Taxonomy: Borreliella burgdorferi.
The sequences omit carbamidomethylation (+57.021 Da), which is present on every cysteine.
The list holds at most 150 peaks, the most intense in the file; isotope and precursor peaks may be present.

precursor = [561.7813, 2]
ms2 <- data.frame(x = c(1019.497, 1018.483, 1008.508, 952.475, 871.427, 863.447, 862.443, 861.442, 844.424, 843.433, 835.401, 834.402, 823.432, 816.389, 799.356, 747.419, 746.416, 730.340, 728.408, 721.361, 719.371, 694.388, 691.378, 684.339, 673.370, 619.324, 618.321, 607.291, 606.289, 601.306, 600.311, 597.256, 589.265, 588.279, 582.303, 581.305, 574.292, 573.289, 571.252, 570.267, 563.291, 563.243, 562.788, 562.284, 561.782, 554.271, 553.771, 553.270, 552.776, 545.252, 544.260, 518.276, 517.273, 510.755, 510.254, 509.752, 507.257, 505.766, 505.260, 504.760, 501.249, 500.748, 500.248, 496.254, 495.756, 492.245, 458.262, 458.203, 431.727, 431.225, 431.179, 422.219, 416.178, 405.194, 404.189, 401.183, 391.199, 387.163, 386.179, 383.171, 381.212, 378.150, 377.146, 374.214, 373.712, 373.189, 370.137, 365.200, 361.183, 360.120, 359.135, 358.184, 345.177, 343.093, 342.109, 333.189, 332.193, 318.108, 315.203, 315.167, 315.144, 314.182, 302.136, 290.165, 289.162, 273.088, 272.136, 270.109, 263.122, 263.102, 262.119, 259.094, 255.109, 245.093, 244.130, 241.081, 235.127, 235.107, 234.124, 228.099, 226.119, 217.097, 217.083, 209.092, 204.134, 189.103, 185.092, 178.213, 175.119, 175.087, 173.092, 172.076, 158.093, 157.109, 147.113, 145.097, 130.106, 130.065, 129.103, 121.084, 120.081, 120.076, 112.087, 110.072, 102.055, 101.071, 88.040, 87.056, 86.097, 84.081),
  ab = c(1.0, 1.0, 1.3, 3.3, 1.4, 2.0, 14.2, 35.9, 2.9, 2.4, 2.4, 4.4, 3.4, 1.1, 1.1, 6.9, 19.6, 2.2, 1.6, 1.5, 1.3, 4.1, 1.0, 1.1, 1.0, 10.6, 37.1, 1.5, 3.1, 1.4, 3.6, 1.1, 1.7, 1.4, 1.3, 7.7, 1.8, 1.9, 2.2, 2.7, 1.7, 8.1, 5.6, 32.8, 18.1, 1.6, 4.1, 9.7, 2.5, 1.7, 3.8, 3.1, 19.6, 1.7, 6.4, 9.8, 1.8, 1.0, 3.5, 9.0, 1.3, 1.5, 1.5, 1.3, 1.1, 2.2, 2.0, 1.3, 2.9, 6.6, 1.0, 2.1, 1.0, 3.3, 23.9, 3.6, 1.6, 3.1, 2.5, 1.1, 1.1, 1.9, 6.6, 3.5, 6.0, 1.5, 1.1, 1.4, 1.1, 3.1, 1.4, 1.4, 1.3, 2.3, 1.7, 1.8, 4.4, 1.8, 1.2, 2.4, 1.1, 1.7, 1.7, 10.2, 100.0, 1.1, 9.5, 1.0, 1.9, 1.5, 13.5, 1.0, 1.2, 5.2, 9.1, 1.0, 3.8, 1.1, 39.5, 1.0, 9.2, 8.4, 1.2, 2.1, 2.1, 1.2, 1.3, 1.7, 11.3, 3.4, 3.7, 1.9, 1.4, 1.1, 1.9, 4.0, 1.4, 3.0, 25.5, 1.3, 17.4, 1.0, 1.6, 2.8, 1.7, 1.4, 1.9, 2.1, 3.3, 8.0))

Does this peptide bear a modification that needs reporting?
Reportable modification: yes; deamidation on N7.

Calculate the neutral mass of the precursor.
1121.548 Da, obtained as 2 × (m/z − 1.00728).

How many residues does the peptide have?
9 amino acid residues.

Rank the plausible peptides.
NFDKTLN[Deamidated]NR (almost certain)

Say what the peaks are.
175.119: y(1); 289.162: y(2); 404.189: y(3); 517.273: y(4); 618.321: y(5); 746.416: y(6); 373.712: y(6)(2+); 861.442: y(7); 431.225: y(7)(2+); 1008.508: y(8); 504.760: y(8)(2+); 262.119: b(2); 377.146: b(3); 606.289: b(5); 719.371: b(6); 834.402: b(7); 157.109: y(1)-H2O; 158.093: y(1)-NH3; 272.136: y(2)-NH3; 386.179: y(3)-H2O; 387.163: y(3)-NH3; 500.248: y(4)-NH3; 600.311: y(5)-H2O; 728.408: y(6)-H2O; 365.200: y(6)-NH3(2+); 843.433: y(7)-H2O; 844.424: y(7)-NH3; 422.219: y(7)-H2O(2+); 495.756: y(8)-H2O(2+); 245.093: b(2)-NH3; 359.135: b(3)-H2O; 360.120: b(3)-NH3; 588.279: b(5)-H2O; 589.265: b(5)-NH3; 816.389: b(7)-H2O; 87.056: a(1); 234.124: a(2); 691.378: a(6); 552.776: p-H2O(2+); 553.270: p-NH3(2+); 561.782: p(2+); 235.107: int FD-CO; 244.130: int DK; 263.102: int FD; 345.177: int DKT; 391.199: int FDK; 458.262: int DKTL; 492.245: int FDKT; 84.081: imm(K-NH3); 86.097: imm(L/I); 88.040: imm(D); 112.087: imm(R-NH3); 120.081: imm(F); 121.084: imm(F) 13C; 235.127: a(2) 13C; 263.122: b(2) 13C; 290.165: y(2) 13C; 374.214: y(6)(2+) 13C; 378.150: b(3) 13C; 405.194: y(3) 13C; 431.727: y(7)(2+) 13C; 496.254: y(8)-H2O(2+) 13C; 505.260: y(8)(2+) 13C; 505.766: y(8)(2+) 13C2; 518.276: y(4) 13C; 553.771: p-NH3(2+) 13C; 554.271: p-NH3(2+) 13C2; 601.306: y(5)-H2O 13C; 607.291: b(5) 13C; 619.324: y(5) 13C; 747.419: y(6) 13C; 835.401: b(7) 13C; 862.443: y(7) 13C; 863.447: y(7) 13C2

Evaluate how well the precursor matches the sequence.
That is an error of +1.3 ppm, since the calculated m/z is 561.7805.